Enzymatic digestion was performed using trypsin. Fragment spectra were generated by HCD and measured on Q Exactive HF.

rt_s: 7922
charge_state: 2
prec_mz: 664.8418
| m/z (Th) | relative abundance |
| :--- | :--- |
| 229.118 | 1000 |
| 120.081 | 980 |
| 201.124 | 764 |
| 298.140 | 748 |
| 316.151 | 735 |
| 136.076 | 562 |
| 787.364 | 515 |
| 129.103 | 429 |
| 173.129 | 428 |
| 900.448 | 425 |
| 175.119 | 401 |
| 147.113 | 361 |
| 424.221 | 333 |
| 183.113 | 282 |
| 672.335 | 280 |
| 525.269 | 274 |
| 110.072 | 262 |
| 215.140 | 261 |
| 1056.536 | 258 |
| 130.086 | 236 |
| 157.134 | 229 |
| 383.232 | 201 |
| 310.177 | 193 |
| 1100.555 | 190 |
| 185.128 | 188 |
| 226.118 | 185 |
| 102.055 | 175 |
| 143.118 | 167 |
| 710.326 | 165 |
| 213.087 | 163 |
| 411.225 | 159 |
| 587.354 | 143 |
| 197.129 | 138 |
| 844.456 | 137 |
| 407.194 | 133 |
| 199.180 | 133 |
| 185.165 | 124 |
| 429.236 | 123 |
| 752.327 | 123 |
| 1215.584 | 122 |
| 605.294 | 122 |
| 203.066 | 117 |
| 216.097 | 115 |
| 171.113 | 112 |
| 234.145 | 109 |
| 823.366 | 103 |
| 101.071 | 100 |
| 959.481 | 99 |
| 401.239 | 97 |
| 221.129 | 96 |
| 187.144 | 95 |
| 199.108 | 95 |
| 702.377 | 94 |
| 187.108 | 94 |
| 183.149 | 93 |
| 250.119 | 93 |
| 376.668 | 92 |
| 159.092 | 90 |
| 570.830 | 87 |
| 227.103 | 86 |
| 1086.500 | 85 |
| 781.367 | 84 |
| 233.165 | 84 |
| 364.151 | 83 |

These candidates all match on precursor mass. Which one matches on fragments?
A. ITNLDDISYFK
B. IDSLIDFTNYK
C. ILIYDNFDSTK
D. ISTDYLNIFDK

Candidate B.

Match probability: 99%
Assigned peaks: 147.113 is y1; 310.177 is y2; 424.221 is y3; 525.269 is y4; 672.335 is y5; 787.364 is y6; 900.448 is y7; 1100.555 is y9; 1215.584 is y10; 229.118 is b2; 316.151 is b3; 429.236 is b4; 129.103 is y1-18; 130.086 is y1-17; 407.194 is y3-17; 298.140 is b3-18; 411.225 is b4-18; 201.124 is a2; 401.239 is a4; 203.066 is internal DS; 216.097 is internal TN; 364.151 is internal DFT; 120.081 is imm(F); 136.076 is imm(Y)